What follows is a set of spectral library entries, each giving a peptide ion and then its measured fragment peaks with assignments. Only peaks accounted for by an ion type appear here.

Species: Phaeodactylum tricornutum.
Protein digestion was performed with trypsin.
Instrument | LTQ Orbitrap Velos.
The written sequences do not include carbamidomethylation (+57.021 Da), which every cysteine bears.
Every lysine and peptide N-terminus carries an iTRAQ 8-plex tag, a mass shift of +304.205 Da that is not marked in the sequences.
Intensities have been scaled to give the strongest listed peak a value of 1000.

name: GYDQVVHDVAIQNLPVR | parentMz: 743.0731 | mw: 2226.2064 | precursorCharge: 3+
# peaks
101.071 95 imm(Q)
110.071 757 imm(H)
175.119 185 y1
237.134 98 int(VH)
253.093 305 int(HD)
352.161 173 int(VHD)
354.213 160 y3-NH3
362.229 83 b1
371.239 156 y3
525.293 110 b2
552.292 174 b7^2
598.367 170 y5
609.804 1000 b8^2
631.354 413 y11^2
640.321 346 b3
659.338 313 b9^2
694.856 471 b10^2
726.425 346 y6
737.404 175 precursor-NH3^3
768.379 889 b4
867.448 927 b5
872.445 103 b13^2
910.549 717 y8
966.517 715 b6
1009.614 634 y9
1124.644 969 y10
1261.699 734 y11
1360.769 171 y12
END
Reliability: 99%

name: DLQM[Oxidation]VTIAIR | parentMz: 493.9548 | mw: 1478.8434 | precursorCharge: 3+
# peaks
101.071 163 imm(Q)
158.092 32 y1-NH3
175.119 212 y1
185.129 35 int(IA)
187.144 83 int(TI-CO)
201.123 32 int(VT)
215.138 36 int(TI)
242.150 41 int(LQ)
271.177 68 y2-NH3
286.176 38 int(TIA)
342.213 65 y3-NH3
359.240 270 y3
420.237 954 b1
465.266 32 y8-H2O^2
472.324 312 y4
472.620 153 precursor-CH4SO^3
505.323 73 a2
533.321 478 b2
573.372 1000 y5
633.385 46 a3
644.348 31 b3-NH3
661.379 551 b3
672.440 471 y6
744.421 48 b4-CH4SO
755.477 271 y7-CH4SO
791.383 47 b4-NH3
808.413 158 b4
819.474 144 y7
END
Reliability: 99%

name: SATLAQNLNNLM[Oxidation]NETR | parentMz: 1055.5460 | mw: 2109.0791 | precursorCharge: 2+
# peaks
175.119 781 y1
259.140 241 y2-NH3
276.167 893 y2
342.176 139 int(NLN)
364.247 173 a1
392.241 1000 b1
405.207 120 y3
435.283 260 a2
445.270 312 b2-H2O
463.279 682 b2
502.228 159 y4-NH3
519.251 362 y4
536.333 219 a3
546.315 499 b3-H2O
564.326 954 b3
649.416 210 a4
659.399 181 b4-H2O
677.409 661 b4
715.366 208 y6-CH4SO
748.448 580 b5
829.413 224 y7-CH4SO
876.508 299 b6
943.461 323 y8-CH4SO
990.548 383 b7
1023.544 192 precursor-CH4SO^2
1024.044 308 precursor-CH4SO^2+i
1103.641 121 b8
1170.586 411 y10-CH4SO
1217.664 141 b9
1331.721 153 b10
1369.682 757 y12-CH4SO
1482.761 395 y13-CH4SO
1583.811 338 y14-CH4SO
1654.843 300 y15-CH4SO
END
Reliability: 99%

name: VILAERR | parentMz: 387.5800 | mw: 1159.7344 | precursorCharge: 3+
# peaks
166.114 1000 y2^2
175.119 945 y1
322.694 154 y5^2
379.233 129 y6^2
404.277 954 b1
493.817 409 b6^2
514.274 275 y4-NH3
517.361 520 b2
531.297 254 y4
627.357 308 y5-NH3
830.523 292 b5
END
Reliability: 90%